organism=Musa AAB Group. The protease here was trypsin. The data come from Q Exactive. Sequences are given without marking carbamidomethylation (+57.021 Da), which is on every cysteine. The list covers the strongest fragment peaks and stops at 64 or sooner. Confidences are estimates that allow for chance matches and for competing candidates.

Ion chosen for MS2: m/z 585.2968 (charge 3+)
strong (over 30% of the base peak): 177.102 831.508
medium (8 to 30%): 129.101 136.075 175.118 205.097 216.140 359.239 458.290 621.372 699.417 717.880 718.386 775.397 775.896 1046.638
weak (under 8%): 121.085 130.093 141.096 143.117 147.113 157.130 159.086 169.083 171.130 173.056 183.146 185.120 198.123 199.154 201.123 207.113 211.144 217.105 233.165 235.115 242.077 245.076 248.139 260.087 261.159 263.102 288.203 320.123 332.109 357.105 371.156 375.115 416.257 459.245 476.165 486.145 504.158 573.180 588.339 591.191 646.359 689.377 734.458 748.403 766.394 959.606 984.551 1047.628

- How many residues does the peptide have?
  16 residues long.

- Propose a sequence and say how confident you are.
  GFDGSDESKPIYVAIR (confidence 99%)

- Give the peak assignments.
  136.075: immonium Y
173.056: internal DG
175.118: y1
177.102: a2
205.097: b2
211.144: internal PI
242.077: internal DGS-18
245.076: internal DE
260.087: internal DGS
263.102: internal FD
288.203: y2
320.123: b3
332.109: internal SDE
359.239: y3
375.115: internal DGSD
416.257: y7^2
588.339: y10^2
621.372: y5
689.377: y12^2
717.880: y13^2
718.386: y13^2 M+1
734.458: y6
766.394: y14-18^2
775.397: y14^2
775.896: y14^2 M+1
831.508: y7
959.606: y8
1046.638: y9